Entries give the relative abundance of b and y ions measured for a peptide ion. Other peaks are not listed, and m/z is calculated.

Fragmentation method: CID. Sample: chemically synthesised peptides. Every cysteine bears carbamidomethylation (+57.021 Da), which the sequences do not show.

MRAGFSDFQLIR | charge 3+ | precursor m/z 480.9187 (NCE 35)
175.119 [18] [y_1+] | 201.147 [1] [y_3++] | 265.176 [9] [y_4++] | 282.142 [2] [b_5++] | 288.149 [53] [b_2+] | 325.658 [5] [b_6++] | 338.711 [30] [y_5++] | 359.186 [1] [b_3+] |
383.171 [30] [b_7++] | 396.224 [10] [y_6++] | 401.287 [100] [y_3+] | 416.207 [2] [b_4+] | 439.740 [6] [y_7++] | 456.705 [49] [b_8++] | 513.274 [4] [y_8++] | 520.735 [54] [b_9++] |
529.346 [78] [y_4+] | 563.276 [20] [b_5+] | 577.277 [58] [b_10++] | 633.819 [34] [b_11++] | 650.308 [12] [b_6+] | 655.354 [3] [y_11++] | 676.414 [19] [y_5+] | 765.335 [33] [b_7+] |
791.441 [6] [y_6+] | 878.473 [1] [y_7+] | 912.403 [7] [b_8+]

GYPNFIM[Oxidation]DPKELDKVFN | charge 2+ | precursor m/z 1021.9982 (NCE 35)
507.293 [9] [y_4+] | 579.256 [6] [b_5+] | 590.279 [1] [b_10++] | 622.320 [4] [y_5+] | 676.332 [2] [y_11++] | 692.340 [16] [b_6+] | 711.342 [4] [b_12++] | 732.874 [2] [y_12++] |
735.404 [13] [y_6+] | 806.408 [4] [y_13++] | 832.903 [12] [b_14++] | 839.376 [10] [b_7+] | 863.429 [2] [y_14++] | 864.446 [6] [y_7+] | 882.437 [47] [b_15++] | 911.956 [92] [y_15++] |
954.403 [58] [b_8+] | 955.971 [56] [b_16++] | 992.541 [3] [y_8+] | 993.487 [9] [y_16++] | 1089.594 [100] [y_9+] | 1179.550 [4] [b_10+] | 1204.621 [7] [y_10+] | 1308.593 [4] [b_11+] |
1351.656 [11] [y_11+] | 1421.677 [6] [b_12+] | 1464.740 [6] [y_12+] | 1536.704 [11] [b_13+] | 1664.799 [2] [b_14+]

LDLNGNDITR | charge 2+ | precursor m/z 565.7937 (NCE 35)
175.119 [4] [y_1+] | 229.118 [20] [b_2+] | 276.167 [24] [y_2+] | 342.202 [13] [b_3+] | 389.251 [16] [y_3+] | 395.196 [1] [y_7++] | 451.738 [67] [y_8++] | 456.245 [19] [b_4+] |
504.278 [17] [y_4+] | 509.252 [7] [y_9++] | 513.267 [4] [b_5+] | 618.321 [19] [y_5+] | 627.310 [3] [b_6+] | 675.342 [91] [y_6+] | 742.337 [7] [b_7+] | 789.385 [100] [y_7+] |
855.421 [6] [b_8+] | 902.469 [50] [y_8+] | 956.468 [3] [b_9+] | 1017.496 [10] [y_9+]